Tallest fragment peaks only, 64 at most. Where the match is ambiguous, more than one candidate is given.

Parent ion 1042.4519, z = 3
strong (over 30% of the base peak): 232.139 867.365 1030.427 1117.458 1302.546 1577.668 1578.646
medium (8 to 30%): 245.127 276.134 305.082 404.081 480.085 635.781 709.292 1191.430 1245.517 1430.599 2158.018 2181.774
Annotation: y12 (1302.546), y10 (1117.458), y9 (1030.427), y14 (1577.668), y8 (867.365), y2 (232.139), int. FP (245.127), y13 (1430.599), y11 (1245.517), y6 (709.292), int. QF (276.134)
ID: DGN(+0.98)ADGKPC(+57.02)QFPFIFQGQSYSAC(+57.02)TTDGR [0.55]; alternatively DGNADGKPC(+57.02)Q(+0.98)FPFIFQGQSYSAC(+57.02)TTDGR [0.30]
The doubt is over which residue is modified.
Protein match: Matrix metalloproteinase-9 (MMP9, P14780) | Position in protein: 280-307

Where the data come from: Source organism: Homo sapiens. Conditions of this sample: material: extracellular vesicles from monocyte-derived macrophages. Note that fragmentation was by HCD.